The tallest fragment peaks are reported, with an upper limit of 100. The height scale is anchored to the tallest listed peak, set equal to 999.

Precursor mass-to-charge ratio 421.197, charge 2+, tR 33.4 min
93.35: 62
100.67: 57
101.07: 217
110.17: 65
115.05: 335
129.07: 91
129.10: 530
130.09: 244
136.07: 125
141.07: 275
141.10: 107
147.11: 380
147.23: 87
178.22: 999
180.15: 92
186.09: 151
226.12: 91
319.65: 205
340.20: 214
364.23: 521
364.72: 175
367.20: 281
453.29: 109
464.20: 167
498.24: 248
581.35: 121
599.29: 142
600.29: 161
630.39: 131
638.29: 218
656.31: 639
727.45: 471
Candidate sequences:
1) GGAGTMGYK (99%)
Molecular formula: C35H56N10O12S
Backbone bonds with an ion: 6 of 8
From protein: Protein LIAT1 (LIAT1, Q6ZQX7)
Protein positions: 41-49
Organism: Homo sapiens
Measured neutral mass: 840.379 Da
Peak annotations:
  147.11 y1
  367.20 y3
  498.24 y4
  599.29 y5
  656.31 y6
  115.05 b2
  186.09 b3
  129.10 y1-H2O
  130.09 y1-NH3
  638.29 y6-H2O
  319.65 y6-H2O²⁺
  136.07 immonium Y

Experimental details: The sample originates from Homo sapiens. Sample conditions: strain: HEK293T; material: cells; genotype: mysterin RING finger and ATPase mutant (H4014N/K2426A/K2775A) overexpression; extract: K-ε-GG ubiquitin remnant peptide enrichment. Proteolysis was carried out with trypsin. Instrument and fragmentation method: Orbitrap Fusion Lumos, HCD.